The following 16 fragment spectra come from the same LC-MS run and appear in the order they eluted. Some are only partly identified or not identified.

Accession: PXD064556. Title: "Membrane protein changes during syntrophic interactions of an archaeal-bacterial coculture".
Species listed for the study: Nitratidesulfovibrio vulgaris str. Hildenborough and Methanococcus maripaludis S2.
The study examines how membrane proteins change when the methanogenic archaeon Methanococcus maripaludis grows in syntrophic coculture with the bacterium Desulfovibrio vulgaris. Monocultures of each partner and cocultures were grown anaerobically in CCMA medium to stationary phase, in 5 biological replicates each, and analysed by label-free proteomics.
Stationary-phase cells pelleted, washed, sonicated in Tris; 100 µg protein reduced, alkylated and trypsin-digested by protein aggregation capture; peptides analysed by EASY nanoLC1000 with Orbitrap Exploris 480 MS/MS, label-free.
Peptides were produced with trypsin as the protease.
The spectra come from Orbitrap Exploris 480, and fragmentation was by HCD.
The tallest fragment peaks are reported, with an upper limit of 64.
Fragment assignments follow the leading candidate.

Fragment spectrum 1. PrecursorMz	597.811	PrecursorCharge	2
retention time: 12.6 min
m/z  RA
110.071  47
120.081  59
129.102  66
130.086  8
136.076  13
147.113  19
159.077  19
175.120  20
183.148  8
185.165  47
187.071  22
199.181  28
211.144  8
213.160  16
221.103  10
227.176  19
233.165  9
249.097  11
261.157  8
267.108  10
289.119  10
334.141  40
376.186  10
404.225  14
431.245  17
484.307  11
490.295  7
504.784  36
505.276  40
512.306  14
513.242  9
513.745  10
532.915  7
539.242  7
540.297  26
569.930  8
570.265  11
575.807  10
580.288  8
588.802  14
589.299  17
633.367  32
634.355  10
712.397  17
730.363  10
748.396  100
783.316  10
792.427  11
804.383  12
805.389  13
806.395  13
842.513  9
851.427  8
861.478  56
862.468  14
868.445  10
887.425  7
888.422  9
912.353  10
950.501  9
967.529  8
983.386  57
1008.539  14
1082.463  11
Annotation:
175.120  y1
404.225  y3
505.276  y4
633.367  y5
748.396  y6
861.478  y7
431.245  y7++
1008.539  y8
504.784  y8++
540.297  y9++
187.071  b2
334.141  b3
159.077  a2
588.802  precursor-H2O++
589.299  precursor-NH3++
376.186  internal FID
120.081  immonium F
Rank 1: DAFIDKTQTR [firm]
Monoisotopic mass: 1193.6041 Da
Intensity explained: 44%
From protein: Argininosuccinate synthase (argG, P61527)
Location: 325-334

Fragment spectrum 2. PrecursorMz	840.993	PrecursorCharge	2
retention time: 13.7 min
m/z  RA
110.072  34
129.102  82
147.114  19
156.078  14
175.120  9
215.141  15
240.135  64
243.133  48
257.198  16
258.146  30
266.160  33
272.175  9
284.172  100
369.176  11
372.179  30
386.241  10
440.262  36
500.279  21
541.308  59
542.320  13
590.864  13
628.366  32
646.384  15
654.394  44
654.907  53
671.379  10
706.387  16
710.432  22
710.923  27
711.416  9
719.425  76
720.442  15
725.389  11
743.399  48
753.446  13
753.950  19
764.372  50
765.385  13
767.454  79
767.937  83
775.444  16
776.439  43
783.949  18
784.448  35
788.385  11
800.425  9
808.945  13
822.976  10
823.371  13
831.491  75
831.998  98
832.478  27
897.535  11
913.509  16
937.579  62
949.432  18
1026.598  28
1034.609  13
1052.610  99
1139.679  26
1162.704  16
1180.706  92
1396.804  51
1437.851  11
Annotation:
147.114  y1
284.172  y2
440.262  y4
541.308  y5
654.394  y6
937.579  y9
1052.610  y10
1180.706  y11
590.864  y11++
654.907  y12++
1437.851  y13
719.425  y13++
783.949  y14++
243.133  b2
372.179  b3
500.279  b4
628.366  b5
743.399  b6
800.425  b7
913.509  b8
1026.598  b9
1139.679  b10
1396.804  b13
129.102  y1-H2O
266.160  y2-H2O
1034.609  y10-H2O
1162.704  y11-H2O
646.384  y12-NH3++
710.432  y13-H2O++
710.923  y13-NH3++
775.444  y14-NH3++
725.389  b6-H2O
215.141  a2
831.491  precursor-H2O++
240.135  internal EK-H2O
257.198  internal KK
258.146  internal EK
386.241  internal EKK
110.072  immonium H
784.448  y14++ iso1
831.998  precursor-H2O++ iso1
Rank 1: IEEKKDGLIITGVHK as its M+1 isotope [firm]
Monoisotopic mass: 1678.9618 Da
Intensity explained: 76%
From protein: 3-phosphoshikimate 1-carboxyvinyltransferase (aroA, Q6LXY8)
Location: 357-371

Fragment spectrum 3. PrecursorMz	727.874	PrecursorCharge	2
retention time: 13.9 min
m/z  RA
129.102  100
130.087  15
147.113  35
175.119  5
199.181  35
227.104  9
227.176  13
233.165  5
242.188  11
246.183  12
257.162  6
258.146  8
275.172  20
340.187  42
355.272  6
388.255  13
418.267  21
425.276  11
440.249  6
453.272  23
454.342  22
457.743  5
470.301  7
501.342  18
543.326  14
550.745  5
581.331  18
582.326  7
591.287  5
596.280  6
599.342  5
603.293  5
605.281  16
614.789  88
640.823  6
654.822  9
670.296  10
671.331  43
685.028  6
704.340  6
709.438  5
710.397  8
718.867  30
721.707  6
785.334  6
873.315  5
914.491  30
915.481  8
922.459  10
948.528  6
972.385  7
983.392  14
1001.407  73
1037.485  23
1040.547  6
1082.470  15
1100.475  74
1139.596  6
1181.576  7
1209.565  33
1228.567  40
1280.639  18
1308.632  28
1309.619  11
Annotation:
147.113  y1
246.183  y2
418.267  y4
785.334  y7
1001.407  y9
1100.475  y10
550.745  y10++
1228.567  y11
614.789  y11++
671.331  y12++
227.176  b2
355.272  b3
454.342  b4
922.459  b8
1037.485  b9
1209.565  b11
605.281  b11++
1308.632  b12
654.822  b12++
129.102  y1-H2O
130.087  y1-NH3
983.392  y9-H2O
1082.470  y10-H2O
596.280  b11-H2O++
199.181  a2
1181.576  a11
1280.639  a12
718.867  precursor-H2O++
242.188  internal LK
Rank 1: ILKVSEDDDTAVK with a sodium ion in place of a proton (+21.982 Da) (unlocalised) [good]
From protein: Methyl-coenzyme M reductase subunit beta (mcrB, Q6LWZ9)
Location: 92-104

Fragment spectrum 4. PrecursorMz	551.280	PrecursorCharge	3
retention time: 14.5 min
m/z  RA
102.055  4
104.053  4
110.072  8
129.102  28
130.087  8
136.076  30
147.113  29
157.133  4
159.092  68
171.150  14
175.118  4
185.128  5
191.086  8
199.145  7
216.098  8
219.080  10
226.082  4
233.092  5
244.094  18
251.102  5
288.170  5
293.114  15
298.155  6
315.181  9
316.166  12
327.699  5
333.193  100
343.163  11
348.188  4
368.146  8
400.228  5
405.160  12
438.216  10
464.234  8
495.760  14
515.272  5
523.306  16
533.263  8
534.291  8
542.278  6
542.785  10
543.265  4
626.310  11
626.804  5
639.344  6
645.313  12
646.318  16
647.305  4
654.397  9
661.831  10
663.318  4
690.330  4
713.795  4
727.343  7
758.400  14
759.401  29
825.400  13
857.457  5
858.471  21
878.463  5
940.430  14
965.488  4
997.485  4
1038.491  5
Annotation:
147.113  y1
1038.491  y10
626.310  y13++
661.831  y14++
727.343  y15++
199.145  b2
515.272  b6
129.102  y1-H2O
130.087  y1-NH3
333.193  y7-H2O++
171.150  a2
104.053  immonium M
110.072  immonium H
Rank 1: VVMAGGVDSH[Oxidation]SHIAGAK [speculative]; VVMAGGVDSHSH[Oxidation]IAGAK [speculative]

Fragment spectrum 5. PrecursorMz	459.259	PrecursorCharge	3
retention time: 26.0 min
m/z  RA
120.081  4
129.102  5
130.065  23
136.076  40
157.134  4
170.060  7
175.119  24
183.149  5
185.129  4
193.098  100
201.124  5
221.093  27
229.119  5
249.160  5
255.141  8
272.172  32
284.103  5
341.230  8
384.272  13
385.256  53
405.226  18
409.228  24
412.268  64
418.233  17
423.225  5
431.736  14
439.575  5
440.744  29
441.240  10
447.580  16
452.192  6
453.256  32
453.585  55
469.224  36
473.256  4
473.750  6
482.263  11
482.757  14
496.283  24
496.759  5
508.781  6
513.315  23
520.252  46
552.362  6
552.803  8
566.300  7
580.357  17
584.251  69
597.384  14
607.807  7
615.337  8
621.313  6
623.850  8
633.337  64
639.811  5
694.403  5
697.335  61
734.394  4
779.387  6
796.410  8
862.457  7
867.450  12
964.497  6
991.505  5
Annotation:
175.119  y1
272.172  y2
385.256  y3
496.283  y4
796.410  y6
867.450  y7
964.497  y8
482.757  y8++
341.230  b3
412.268  b4
580.357  b6
694.403  b7
440.744  b8++
991.505  b9
552.803  b10++
779.387  y6-NH3
431.736  b8-H2O++
384.272  a4
552.362  a6
453.256  precursor-H2O+++
453.585  precursor-NH3+++
469.224  internal PANW
Rank 1: RLAAPANWQ[Ammonia-loss]LPR [tentative]; RLAAPAN[Ammonia-loss]WQLPR [speculative]

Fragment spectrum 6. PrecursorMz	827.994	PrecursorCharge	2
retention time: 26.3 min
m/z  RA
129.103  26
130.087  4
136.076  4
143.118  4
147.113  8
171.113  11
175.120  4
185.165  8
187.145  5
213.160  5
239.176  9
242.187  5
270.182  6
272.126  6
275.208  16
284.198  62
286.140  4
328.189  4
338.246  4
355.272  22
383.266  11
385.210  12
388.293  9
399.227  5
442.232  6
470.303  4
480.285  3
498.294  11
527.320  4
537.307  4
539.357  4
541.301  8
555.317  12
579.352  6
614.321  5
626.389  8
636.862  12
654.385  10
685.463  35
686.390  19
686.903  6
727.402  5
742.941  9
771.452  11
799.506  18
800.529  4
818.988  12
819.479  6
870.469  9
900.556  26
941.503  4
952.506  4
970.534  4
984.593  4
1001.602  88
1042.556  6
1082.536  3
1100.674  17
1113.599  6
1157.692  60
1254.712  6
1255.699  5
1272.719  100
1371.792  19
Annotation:
147.113  y1
275.208  y2
388.293  y3
685.463  y6
799.506  y7
900.556  y8
1001.602  y9
1100.674  y10
1157.692  y11
579.352  y11++
1272.719  y12
636.862  y12++
1371.792  y13
742.941  y14++
771.452  y15++
171.113  b2
284.198  b3
383.266  b4
498.294  b5
555.317  b6
654.385  b7
129.103  y1-H2O
130.087  y1-NH3
1254.712  y12-H2O
1255.699  y12-NH3
480.285  b5-H2O
537.307  b6-H2O
952.506  b10-H2O
143.118  a2
355.272  a4
527.320  a6
626.389  a7
818.988  precursor-H2O++
819.479  precursor-NH3++
185.165  internal LV-CO
213.160  internal LV
242.187  internal IK
270.182  internal GLV
272.126  internal VDG
328.189  internal LVD
385.210  internal GLVD
539.357  internal PSLIK
Rank 1: LGLVDGVTTNPSLIKK [firm]
Monoisotopic mass: 1653.9665 Da
Intensity explained: 85%
From protein: Probable transaldolase (tal, Q6LXP1)
Location: 19-34

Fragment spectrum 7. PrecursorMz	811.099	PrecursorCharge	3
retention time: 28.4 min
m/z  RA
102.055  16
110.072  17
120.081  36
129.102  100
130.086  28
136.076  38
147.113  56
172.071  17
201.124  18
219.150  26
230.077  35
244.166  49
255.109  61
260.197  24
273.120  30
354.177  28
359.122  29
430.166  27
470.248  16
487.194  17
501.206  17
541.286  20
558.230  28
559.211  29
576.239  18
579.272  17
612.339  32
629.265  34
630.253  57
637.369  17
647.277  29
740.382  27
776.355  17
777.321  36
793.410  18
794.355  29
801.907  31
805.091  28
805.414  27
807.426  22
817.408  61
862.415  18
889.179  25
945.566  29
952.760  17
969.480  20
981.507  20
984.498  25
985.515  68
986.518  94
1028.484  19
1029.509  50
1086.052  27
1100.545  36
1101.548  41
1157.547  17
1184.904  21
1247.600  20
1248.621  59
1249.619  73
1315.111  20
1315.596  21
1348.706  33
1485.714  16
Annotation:
147.113  y1
260.197  y2
945.566  y8
637.369  y11++
807.426  y14++
817.408  b7
1028.484  b9
1157.547  b10
579.272  b10++
1485.714  b13
1029.509  b18++
1086.052  b19++
129.102  y1-H2O
130.086  y1-NH3
219.150  a2
805.091  precursor-NH3+++
102.055  immonium E
120.081  immonium F
Rank 1: FVGRMPEPNETNLKETVDIIK as its M+1 isotope [good]
Monoisotopic mass: 2429.2624 Da
Intensity explained: 29%
From protein: Phosphoglucosamine mutase (glmM, Q6LYB4)
Location: 196-216

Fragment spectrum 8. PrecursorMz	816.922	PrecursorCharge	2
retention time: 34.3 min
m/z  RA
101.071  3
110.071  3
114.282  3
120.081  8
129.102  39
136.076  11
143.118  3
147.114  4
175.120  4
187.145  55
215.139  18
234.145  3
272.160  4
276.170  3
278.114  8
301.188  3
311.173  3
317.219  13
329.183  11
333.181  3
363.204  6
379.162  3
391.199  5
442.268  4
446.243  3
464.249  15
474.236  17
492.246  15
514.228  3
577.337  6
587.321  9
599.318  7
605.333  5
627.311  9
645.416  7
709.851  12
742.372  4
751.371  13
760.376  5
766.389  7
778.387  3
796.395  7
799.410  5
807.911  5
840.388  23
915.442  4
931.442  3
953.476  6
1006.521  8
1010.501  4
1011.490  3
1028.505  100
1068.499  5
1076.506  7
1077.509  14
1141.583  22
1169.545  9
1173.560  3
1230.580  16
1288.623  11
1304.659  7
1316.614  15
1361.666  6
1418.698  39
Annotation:
317.219  y3
931.442  y8
1028.505  y9
1141.583  y10
1304.659  y11
1361.666  y12
1418.698  y13
709.851  y13++
766.389  y14++
215.139  b2
272.160  b3
329.183  b4
492.246  b5
605.333  b6
1068.499  b10
1169.545  b11
1316.614  b12
751.371  b14++
1010.501  y9-H2O
1011.490  y9-NH3
311.173  b4-H2O
474.236  b5-H2O
587.321  b6-H2O
742.372  b14-H2O++
187.145  a2
301.188  a4
464.249  a5
577.337  a6
1288.623  a12
807.911  precursor-H2O++
276.170  internal FK
278.114  internal GGY
391.199  internal LGGY
120.081  immonium F
136.076  immonium Y
Rank 1: TLGGYIPTNETFKGL, carrying a sodium ion in place of a proton (+21.982 Da) at an undetermined site [good]
From protein: Methyl-coenzyme M reductase subunit gamma (mcrG, Q6LWZ6)
Location: 246-260

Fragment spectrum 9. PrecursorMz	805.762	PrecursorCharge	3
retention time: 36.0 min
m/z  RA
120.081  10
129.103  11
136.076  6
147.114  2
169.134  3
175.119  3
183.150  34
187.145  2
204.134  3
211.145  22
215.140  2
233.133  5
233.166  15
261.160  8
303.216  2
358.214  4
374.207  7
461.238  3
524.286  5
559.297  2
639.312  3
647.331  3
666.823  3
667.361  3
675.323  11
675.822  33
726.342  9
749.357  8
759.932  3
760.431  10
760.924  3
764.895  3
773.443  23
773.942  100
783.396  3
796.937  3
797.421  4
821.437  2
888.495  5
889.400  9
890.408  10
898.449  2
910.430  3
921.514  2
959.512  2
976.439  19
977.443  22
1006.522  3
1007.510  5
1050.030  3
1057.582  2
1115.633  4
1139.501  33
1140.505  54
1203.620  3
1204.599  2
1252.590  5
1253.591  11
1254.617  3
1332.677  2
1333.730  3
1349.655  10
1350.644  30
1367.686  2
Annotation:
147.114  y1
204.134  y2
821.437  y7
1203.620  b11
797.421  b14++
129.103  y1-H2O
1349.655  b12-NH3
675.323  b12-NH3++
120.081  immonium F
136.076  immonium Y
675.822  b12-NH3++ iso1
Rank 1: VFDRTLELGGDYKVLEFDIGK as its M+1 isotope [tentative]

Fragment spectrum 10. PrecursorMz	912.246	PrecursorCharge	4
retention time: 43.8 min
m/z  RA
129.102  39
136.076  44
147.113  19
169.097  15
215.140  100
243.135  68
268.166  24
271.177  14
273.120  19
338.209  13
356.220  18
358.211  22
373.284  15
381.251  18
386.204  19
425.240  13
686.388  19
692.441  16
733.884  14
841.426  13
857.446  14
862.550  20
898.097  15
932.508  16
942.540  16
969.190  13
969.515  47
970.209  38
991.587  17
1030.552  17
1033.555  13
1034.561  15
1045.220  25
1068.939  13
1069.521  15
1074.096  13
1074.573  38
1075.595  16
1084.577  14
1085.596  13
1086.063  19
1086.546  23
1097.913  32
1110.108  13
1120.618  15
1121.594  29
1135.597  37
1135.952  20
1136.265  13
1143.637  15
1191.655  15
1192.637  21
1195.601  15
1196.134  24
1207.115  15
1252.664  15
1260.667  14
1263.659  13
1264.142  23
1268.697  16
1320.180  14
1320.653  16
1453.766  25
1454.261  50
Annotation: nothing assigned
Rank 1: no peptide assigned

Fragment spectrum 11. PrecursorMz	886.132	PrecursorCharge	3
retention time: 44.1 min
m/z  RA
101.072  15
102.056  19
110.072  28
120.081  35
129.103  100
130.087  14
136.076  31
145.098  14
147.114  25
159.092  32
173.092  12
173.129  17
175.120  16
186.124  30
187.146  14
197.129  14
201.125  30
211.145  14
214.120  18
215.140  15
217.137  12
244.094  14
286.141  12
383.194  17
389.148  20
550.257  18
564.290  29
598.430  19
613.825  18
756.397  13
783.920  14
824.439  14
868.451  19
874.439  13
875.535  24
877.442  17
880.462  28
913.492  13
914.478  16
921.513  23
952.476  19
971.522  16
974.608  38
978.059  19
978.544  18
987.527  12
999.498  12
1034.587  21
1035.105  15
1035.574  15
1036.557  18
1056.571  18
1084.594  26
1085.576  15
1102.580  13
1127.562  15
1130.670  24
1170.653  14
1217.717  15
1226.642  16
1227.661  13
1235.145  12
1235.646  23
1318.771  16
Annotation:
147.114  y1
971.522  y8
1084.594  y19++
1235.145  y22++
389.148  b3
129.103  y1-H2O
130.087  y1-NH3
1226.642  y22-NH3++
101.072  immonium Q
102.056  immonium E
159.092  immonium W
1235.646  y22++ iso1
Rank 1: WSDVGGLEDIKQDLKEAVEWPIK as its M+1 isotope [tentative]

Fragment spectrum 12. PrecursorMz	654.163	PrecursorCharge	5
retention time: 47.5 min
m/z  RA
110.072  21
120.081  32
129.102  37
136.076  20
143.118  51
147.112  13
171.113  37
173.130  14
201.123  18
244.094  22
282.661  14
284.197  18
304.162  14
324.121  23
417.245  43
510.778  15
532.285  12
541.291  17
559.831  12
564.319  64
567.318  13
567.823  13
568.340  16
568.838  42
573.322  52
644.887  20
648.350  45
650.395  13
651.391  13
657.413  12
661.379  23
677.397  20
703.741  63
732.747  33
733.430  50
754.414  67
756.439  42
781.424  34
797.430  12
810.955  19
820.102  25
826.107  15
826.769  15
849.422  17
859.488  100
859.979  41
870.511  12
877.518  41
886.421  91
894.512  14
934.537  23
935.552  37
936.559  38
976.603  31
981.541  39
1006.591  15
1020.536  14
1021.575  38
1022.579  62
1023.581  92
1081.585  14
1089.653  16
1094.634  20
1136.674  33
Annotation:
304.162  y2
417.245  y3
564.319  y4
282.661  y4++
677.397  y5
877.518  y7
1089.653  y9
870.511  y15++
934.537  y16++
1006.591  y18++
703.741  y19+++
732.747  y20+++
756.439  y21+++
171.113  b2
886.421  b8
1020.536  b20++
826.107  b24+++
859.488  y7-H2O
143.118  a2
110.072  immonium H
120.081  immonium F
Rank 1: GIKIEDDDIASPSGKLTIADHLVSLLFIER as its M+1 isotope [firm]
Monoisotopic mass: 3264.7606 Da
Intensity explained: 39%
From protein: Flagella accessory protein E (flaE, Q6LWN8)
Location: 75-104

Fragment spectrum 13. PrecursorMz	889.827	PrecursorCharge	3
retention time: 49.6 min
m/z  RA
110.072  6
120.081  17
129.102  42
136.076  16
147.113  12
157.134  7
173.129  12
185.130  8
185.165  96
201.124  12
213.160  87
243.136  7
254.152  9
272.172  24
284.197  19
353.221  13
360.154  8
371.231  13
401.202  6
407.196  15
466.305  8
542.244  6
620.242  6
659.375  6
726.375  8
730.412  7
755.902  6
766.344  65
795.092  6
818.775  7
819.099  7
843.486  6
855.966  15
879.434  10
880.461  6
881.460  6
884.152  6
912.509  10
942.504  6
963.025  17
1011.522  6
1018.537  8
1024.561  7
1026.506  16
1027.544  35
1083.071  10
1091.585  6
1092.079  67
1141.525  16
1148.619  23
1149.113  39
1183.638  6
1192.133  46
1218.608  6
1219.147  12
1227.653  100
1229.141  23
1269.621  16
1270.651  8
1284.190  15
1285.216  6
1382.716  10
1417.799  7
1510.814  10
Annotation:
147.113  y1
407.196  y3
766.344  y6
879.434  y7
1026.506  y8
1141.525  y9
1269.621  y10
1382.716  y11
1510.814  y12
755.902  y12++
855.966  y14++
912.509  y15++
963.025  y16++
1027.544  y17++
1092.079  y18++
1148.619  y19++
1192.133  y20++
795.092  y20+++
1227.653  y21++
818.775  y21+++
1284.190  y22++
213.160  b2
284.197  b3
371.231  b4
129.102  y1-H2O
1018.537  y17-H2O++
1083.071  y18-H2O++
1219.147  y21-NH3++
353.221  b4-H2O
466.305  b5-H2O
185.165  a2
157.134  internal LA-CO
173.129  internal SI-CO
185.130  internal LA
201.124  internal SI
243.136  internal IE
360.154  internal PFD
401.202  internal ASIE
620.242  internal PFDME
120.081  immonium F
1149.113  y19++ iso1
Rank 1: VLASIEETLSIKIKDFLPFDMEK as its M+1 isotope [firm]
Monoisotopic mass: 2665.4288 Da
Intensity explained: 83%
From protein: Conserved hypothetical archaeal protein (MMP0059, Q6M158)
Location: 35-57

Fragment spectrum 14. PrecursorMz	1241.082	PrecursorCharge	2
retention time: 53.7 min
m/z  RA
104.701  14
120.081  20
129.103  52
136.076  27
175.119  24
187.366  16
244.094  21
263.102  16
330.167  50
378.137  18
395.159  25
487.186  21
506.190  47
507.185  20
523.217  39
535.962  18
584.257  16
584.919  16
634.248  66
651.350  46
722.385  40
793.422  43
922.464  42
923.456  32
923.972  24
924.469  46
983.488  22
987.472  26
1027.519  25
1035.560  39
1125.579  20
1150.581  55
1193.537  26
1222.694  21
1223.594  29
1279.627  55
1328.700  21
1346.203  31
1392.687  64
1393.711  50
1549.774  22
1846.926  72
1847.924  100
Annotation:
175.119  y1
651.350  y5
722.385  y6
793.422  y7
922.464  y8
1035.560  y9
1150.581  y10
1279.627  y11
1392.687  y12
1847.924  y17
924.469  y17++
263.102  b2
378.137  b3
506.190  b4
634.248  b5
244.094  internal DQ
120.081  immonium F
Rank 1: FDDQQPSN[Deamidated]GVIEDIEAASEFLR [fair]; FDDQQPSNGVIEDIEAASEFLR as its M+1 isotope [speculative]
From protein: Type 2 DNA topoisomerase 6 subunit A (top6A, Q6LXB5)
Location: 162-183

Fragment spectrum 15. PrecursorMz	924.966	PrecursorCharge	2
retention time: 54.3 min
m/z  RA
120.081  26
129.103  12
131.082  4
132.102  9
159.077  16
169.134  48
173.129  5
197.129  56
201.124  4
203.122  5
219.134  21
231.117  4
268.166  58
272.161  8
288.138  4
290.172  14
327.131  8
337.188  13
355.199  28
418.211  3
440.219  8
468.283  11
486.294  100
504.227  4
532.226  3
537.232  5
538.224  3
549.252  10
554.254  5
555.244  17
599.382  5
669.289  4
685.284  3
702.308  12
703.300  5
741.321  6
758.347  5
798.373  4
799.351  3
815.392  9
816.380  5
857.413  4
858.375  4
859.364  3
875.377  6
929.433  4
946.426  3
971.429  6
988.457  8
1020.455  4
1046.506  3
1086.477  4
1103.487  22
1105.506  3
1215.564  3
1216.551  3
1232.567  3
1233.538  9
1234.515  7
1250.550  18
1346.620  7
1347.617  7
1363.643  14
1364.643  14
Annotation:
132.102  y1
219.134  y2
290.172  y3
486.294  y5
599.382  y6
231.117  b2
288.138  b3
549.252  b5
875.377  b8
988.457  b9
1103.487  b10
1250.550  b11
1363.643  b12
201.124  y2-H2O
272.161  y3-H2O
468.283  y5-H2O
532.226  b5-NH3
971.429  b9-NH3
1233.538  b11-NH3
1346.620  b12-NH3
203.122  a2
131.082  internal AS-CO
159.077  internal AS
169.134  internal PV-CO
197.129  internal PV
268.166  internal PVA
327.131  internal NPD
355.199  internal PVAS
418.211  internal VGFN
440.219  internal PDNI
555.244  internal PDNID
702.308  internal PDNIDF
120.081  immonium F
1347.617  b12-NH3 iso1
1364.643  b12 iso1
Rank 1: MVGFNPDNIDFIPVASL [firm]
Monoisotopic mass: 1847.9128 Da
Intensity explained: 81%
From protein: Elongation factor 1-alpha (tuf, Q6LXI1)
Location: 175-191

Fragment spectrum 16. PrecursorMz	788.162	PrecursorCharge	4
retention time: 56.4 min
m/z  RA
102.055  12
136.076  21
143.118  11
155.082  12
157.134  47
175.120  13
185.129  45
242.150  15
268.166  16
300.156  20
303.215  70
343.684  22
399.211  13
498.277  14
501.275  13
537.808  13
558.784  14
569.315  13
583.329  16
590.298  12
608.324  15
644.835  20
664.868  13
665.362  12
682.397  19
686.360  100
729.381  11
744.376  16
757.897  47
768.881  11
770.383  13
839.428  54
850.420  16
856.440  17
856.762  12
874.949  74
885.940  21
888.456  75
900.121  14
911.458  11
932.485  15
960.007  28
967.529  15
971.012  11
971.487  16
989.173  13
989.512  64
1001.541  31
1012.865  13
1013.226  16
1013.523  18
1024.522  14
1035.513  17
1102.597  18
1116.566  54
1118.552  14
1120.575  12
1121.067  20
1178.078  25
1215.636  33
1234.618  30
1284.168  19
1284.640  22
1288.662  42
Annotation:
175.120  y1
303.215  y2
686.360  y6
343.684  y6++
888.456  y8
1001.541  y9
501.275  y9++
1116.566  y10
558.784  y10++
1215.636  y11
608.324  y11++
664.868  y12++
729.381  y13++
757.897  y14++
839.428  y15++
874.949  y16++
960.007  y18++
1035.513  y19++
1120.575  y21++
1178.078  y22++
1234.618  y23++
856.440  y24+++
900.121  y25+++
989.173  y28+++
185.129  b2
242.150  b3
583.329  b6
682.397  b7
967.529  b10
1288.662  b13
770.383  y7-NH3
157.134  a2
155.082  internal GP
268.166  internal GPL
300.156  internal GEI
102.055  immonium E
136.076  immonium Y
1121.067  y21++ iso1
Rank 1: IAGPLMVIDGIEGIAYGEIVDITTPNGDKR with a sodium ion in place of a proton (+21.982 Da) (unlocalised) [good]
From protein: A-type ATP synthase subunit B (atpB, Q6LYE6)
Location: 16-45